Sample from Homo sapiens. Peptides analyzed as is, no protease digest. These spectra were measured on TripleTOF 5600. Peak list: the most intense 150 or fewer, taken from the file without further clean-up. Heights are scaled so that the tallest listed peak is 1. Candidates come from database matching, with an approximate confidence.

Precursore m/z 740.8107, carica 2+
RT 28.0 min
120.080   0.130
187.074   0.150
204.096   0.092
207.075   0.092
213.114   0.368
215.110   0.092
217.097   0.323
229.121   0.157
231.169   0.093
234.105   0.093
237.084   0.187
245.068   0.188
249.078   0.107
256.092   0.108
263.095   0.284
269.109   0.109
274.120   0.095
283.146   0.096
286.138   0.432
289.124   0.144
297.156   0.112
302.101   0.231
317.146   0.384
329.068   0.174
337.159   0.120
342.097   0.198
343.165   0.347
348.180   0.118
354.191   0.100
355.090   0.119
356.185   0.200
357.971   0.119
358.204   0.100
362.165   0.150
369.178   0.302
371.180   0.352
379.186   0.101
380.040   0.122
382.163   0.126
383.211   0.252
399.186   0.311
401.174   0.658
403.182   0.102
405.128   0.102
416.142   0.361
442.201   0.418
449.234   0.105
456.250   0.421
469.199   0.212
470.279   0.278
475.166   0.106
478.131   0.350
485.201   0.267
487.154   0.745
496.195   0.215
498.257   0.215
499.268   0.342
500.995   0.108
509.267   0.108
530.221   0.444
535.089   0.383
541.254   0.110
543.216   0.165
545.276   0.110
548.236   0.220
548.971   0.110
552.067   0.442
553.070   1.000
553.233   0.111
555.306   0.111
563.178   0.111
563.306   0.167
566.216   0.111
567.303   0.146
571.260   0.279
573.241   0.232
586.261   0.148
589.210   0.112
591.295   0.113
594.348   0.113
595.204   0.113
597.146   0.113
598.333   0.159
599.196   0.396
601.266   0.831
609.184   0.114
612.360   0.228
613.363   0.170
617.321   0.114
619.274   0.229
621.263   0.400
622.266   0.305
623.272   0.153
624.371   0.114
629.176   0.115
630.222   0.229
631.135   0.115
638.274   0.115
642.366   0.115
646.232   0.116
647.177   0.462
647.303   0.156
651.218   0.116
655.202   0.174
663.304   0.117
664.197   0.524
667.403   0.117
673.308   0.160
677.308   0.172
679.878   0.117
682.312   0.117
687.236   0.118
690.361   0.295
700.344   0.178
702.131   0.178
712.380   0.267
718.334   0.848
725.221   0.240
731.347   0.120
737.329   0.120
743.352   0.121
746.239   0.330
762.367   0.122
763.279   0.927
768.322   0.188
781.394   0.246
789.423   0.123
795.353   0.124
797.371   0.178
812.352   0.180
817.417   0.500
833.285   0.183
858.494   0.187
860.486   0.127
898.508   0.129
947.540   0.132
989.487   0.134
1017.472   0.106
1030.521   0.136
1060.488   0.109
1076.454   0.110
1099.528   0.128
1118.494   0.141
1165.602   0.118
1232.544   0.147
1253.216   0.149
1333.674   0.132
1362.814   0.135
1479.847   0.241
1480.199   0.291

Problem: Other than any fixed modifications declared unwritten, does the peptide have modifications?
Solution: No, there is none to report.

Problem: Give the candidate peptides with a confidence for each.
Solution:
- FDLGDAVVDGENDD	confident

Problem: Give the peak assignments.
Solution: 120.080: Imm-F, 249.078: y2+, 263.095: b2+, 286.138: DLG internal, 302.101: DGE internal, 343.165: GDAV internal, 348.180: a3+, 416.142: DGEN internal, 530.221: b5-H2O+, 548.236: b5+, 601.266: b6-H2O+, 619.274: b6+, 647.177: y6-NH3+, 664.197: y6+, 700.344: b7-H2O+, 718.334: b7+, 746.239: y7-NH3+, 763.279: y7+, 789.423: a8+, 817.417: b8+, 989.487: b10+, 1118.494: b11+, 1232.544: b12+

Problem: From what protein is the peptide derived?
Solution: CD99 antigen (CD99, P14209), residues 53 to 66.